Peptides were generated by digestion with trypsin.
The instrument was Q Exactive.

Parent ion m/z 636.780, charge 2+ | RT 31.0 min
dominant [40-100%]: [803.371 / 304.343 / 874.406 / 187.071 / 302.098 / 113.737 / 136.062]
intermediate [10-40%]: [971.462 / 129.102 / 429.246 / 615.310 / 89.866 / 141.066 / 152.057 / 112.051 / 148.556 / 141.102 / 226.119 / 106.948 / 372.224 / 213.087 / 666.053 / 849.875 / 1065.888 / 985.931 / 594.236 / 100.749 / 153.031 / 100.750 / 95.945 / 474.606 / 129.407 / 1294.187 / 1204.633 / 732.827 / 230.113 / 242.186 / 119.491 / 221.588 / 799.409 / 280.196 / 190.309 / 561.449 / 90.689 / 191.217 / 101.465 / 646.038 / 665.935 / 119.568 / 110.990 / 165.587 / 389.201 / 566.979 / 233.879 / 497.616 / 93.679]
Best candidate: ADDPAGMGEGPQK 99%
Monoisotopic mass: 1271.5452 Da
Observed mass: 1271.545 Da
Assignments:
803.37: y8
874.41: y9
187.07: b2
302.10: b3
971.46: y10
129.10: y1-H2O
429.25: y4
615.31: y6
226.12: internal PAG
372.22: y3